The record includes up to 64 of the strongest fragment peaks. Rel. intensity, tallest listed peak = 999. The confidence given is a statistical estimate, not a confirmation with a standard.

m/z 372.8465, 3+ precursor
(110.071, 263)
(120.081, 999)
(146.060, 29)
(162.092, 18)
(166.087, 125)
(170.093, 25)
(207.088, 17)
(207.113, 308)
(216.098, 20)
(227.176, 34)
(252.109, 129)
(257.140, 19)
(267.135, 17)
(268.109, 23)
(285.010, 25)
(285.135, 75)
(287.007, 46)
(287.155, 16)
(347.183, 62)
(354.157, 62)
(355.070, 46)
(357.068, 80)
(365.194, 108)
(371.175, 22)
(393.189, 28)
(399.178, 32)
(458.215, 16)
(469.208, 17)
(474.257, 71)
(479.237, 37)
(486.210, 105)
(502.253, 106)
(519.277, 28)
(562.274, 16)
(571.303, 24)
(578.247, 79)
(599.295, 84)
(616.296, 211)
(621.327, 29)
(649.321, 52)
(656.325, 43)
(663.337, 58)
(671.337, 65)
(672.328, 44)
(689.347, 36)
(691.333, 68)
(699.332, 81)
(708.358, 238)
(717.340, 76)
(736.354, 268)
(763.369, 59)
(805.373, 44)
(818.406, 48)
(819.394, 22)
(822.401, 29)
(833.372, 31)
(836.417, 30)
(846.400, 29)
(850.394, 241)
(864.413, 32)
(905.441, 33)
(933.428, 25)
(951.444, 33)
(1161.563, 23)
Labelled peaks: immonium H at 110.07, immonium F at 120.08, y1 at 166.09, a2 at 207.11, NT internal at 216.10, HN internal at 252.11, FH-CO internal at 257.14, y2 at 267.14, FH internal at 285.14, b3-H2O at 354.16, HNI internal at 365.19, FHN internal at 399.18, a4 at 458.22, NIHN internal at 479.24, b4 at 486.21, HNIH internal at 502.25, a5 at 571.30, b5 at 599.30, a6 at 708.36, b6 at 736.35, a7 at 822.40, b7-NH3 at 833.37, b7 at 850.39, y7-H2O at 864.41, b8-H2O at 933.43, b8 at 951.44
Potential peptides:
1. SFHNIHNTF, probability 99%
Calculated monoisotopic mass: 1115.5148 Da
Error: +2.5 ppm
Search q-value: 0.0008
Protein: Mitotic checkpoint protein BUB3 (BUB3, O43684)
Taxon: Homo sapiens

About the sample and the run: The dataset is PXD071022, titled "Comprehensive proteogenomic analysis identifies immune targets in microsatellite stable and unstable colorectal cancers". The specimen is from Homo sapiens. Proteolytic digestion was not part of the sample preparation. Acquired on Orbitrap Ascend.